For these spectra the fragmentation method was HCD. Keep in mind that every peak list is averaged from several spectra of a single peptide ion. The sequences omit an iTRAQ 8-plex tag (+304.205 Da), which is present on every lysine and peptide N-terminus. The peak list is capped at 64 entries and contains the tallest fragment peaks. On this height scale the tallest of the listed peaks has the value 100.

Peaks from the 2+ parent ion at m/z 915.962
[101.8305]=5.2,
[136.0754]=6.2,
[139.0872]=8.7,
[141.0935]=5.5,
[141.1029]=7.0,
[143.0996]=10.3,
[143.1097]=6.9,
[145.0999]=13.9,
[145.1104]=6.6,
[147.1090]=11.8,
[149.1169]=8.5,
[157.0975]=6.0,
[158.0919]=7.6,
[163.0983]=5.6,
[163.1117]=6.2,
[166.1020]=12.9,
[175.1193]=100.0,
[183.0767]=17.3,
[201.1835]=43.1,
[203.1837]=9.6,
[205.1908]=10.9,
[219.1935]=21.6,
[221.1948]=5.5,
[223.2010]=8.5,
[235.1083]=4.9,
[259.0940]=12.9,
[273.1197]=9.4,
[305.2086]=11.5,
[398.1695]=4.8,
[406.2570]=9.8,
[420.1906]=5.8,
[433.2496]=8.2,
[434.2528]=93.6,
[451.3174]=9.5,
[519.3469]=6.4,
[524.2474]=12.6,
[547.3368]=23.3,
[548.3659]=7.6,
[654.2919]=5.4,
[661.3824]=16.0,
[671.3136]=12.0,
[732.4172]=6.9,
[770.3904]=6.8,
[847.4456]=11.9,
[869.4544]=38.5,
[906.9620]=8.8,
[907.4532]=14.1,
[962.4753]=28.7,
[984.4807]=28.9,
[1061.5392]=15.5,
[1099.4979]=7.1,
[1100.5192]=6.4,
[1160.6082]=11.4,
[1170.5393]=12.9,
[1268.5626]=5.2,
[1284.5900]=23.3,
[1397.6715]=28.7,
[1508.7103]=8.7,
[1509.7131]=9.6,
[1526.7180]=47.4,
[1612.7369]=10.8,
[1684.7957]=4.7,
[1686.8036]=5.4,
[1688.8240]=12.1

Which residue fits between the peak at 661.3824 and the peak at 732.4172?
The two peaks differ by 71.0348; this matches alanine (A), residue mass 71.0371.

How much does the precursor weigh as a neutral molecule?
1829.909 Da, from (m/z − 1.00728) × 2.

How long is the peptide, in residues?
Its length is 13 residues.

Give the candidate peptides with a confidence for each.
- ELNADDVVFSFDR, confident

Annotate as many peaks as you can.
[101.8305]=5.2 [?],
[136.0754]=6.2 [?],
[139.0872]=8.7 [?],
[141.0935]=5.5 [?],
[141.1029]=7.0 [?],
[143.0996]=10.3 [?],
[143.1097]=6.9 [?],
[145.0999]=13.9 [?],
[145.1104]=6.6 [?],
[147.1090]=11.8 [?],
[149.1169]=8.5 [?],
[157.0975]=6.0 [?],
[158.0919]=7.6 [y1-NH3],
[163.0983]=5.6 [?],
[163.1117]=6.2 [?],
[166.1020]=12.9 [?],
[175.1193]=100.0 [y1],
[183.0767]=17.3 [?],
[201.1835]=43.1 [?],
[203.1837]=9.6 [?],
[205.1908]=10.9 [?],
[219.1935]=21.6 [?],
[221.1948]=5.5 [?],
[223.2010]=8.5 [?],
[235.1083]=4.9 [internal FS],
[259.0940]=12.9 [?],
[273.1197]=9.4 [y2-NH3],
[305.2086]=11.5 [tag ion],
[398.1695]=4.8 [?],
[406.2570]=9.8 [a1],
[420.1906]=5.8 [y3-NH3],
[433.2496]=8.2 [internal VVFS],
[434.2528]=93.6 [b1],
[451.3174]=9.5 [?],
[519.3469]=6.4 [a2],
[524.2474]=12.6 [y4],
[547.3368]=23.3 [b2],
[548.3659]=7.6 [?],
[654.2919]=5.4 [y5-NH3],
[661.3824]=16.0 [b3],
[671.3136]=12.0 [y5],
[732.4172]=6.9 [b4],
[770.3904]=6.8 [y6],
[847.4456]=11.9 [b5],
[869.4544]=38.5 [y7],
[906.9620]=8.8 [p-H2O^2],
[907.4532]=14.1 [p-NH3^2],
[962.4753]=28.7 [b6],
[984.4807]=28.9 [y8],
[1061.5392]=15.5 [b7],
[1099.4979]=7.1 [y9],
[1100.5192]=6.4 [y9+i],
[1160.6082]=11.4 [b8],
[1170.5393]=12.9 [y10],
[1268.5626]=5.2 [?],
[1284.5900]=23.3 [y11],
[1397.6715]=28.7 [y12],
[1508.7103]=8.7 [?],
[1509.7131]=9.6 [?],
[1526.7180]=47.4 [?],
[1612.7369]=10.8 [?],
[1684.7957]=4.7 [?],
[1686.8036]=5.4 [?],
[1688.8240]=12.1 [?]

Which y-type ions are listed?
y1, y4, y5, y6, y7, y8, y9, y10, y11 and y12.

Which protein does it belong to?
Dipeptide-binding protein (dppA, P23847), residues 112 to 124.